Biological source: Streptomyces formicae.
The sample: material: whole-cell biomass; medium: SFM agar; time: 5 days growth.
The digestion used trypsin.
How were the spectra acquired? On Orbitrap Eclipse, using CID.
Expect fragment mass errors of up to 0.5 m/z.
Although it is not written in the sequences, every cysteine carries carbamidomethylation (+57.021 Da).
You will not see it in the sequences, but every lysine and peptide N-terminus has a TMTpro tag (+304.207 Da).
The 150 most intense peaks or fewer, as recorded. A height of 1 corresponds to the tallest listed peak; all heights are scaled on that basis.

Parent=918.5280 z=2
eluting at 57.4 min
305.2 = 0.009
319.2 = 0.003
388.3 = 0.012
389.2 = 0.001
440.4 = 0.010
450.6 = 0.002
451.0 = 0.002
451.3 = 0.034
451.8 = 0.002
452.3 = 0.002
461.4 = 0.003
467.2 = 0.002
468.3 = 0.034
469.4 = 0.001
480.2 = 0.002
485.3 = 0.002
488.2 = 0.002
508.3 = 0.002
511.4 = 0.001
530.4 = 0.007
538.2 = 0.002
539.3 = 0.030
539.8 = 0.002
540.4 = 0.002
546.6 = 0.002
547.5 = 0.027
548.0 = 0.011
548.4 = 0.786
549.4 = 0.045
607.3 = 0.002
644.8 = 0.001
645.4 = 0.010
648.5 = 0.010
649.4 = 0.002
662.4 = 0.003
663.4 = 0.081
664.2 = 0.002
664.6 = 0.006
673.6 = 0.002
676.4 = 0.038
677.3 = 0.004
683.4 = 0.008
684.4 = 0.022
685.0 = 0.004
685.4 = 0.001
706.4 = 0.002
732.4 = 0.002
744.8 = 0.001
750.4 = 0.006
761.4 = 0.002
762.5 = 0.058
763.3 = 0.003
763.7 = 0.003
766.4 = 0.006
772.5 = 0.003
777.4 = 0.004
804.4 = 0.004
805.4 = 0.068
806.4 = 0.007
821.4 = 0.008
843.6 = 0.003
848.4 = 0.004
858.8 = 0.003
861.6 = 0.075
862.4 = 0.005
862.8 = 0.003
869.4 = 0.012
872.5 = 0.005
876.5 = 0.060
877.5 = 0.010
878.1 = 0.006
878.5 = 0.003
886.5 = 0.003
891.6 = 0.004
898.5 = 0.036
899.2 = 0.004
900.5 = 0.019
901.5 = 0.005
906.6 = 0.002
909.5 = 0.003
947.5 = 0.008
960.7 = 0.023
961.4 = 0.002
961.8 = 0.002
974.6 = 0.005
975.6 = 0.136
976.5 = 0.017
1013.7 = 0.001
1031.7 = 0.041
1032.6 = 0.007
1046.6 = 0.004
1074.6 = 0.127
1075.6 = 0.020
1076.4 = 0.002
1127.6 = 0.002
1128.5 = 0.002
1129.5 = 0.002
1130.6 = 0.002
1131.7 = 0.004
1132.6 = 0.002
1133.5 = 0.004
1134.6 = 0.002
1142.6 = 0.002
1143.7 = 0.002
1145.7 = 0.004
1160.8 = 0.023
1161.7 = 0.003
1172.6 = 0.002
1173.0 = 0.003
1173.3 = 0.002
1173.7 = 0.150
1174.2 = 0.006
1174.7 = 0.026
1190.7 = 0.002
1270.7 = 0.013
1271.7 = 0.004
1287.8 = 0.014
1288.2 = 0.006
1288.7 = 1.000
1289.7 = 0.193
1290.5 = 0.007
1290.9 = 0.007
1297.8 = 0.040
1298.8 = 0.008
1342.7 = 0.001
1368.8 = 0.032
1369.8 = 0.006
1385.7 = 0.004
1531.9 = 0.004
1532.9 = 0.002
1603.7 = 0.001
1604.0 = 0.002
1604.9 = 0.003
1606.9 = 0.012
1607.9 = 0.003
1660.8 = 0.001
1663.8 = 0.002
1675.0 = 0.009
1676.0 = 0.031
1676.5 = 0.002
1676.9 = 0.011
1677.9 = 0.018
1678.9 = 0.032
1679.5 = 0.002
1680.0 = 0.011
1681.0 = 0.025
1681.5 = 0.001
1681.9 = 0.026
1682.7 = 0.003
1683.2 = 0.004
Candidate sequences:
* YAHEAVVVDPK (99%)
Modifications: only the fixed ones
Monoisotopic mass: 1835.0438 Da
Intensity explained: 82%
Bonds covered: 10 of 10
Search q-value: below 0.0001
Protein's organism: Streptomyces formicae
Peak labels: 451.3 y1, 468.3 b1, 469.4 b1 13C, 539.3 b2, 548.4 y2, 549.4 y2 13C, 663.4 y3, 676.4 b3, 677.3 b3 13C, 762.5 y4, 805.4 b4, 806.4 b4 13C, 861.6 y5, 862.4 y5 13C, 876.5 b5, 877.5 b5 13C, 960.7 y6, 975.6 b6, 976.5 b6 13C, 1031.7 y7, 1032.6 y7 13C, 1074.6 b7, 1075.6 b7 13C, 1160.8 y8, 1161.7 y8 13C, 1173.7 b8, 1288.7 b9, 1289.7 b9 13C, 1297.8 y9, 1298.8 y9 13C, 1368.8 y10, 1369.8 y10 13C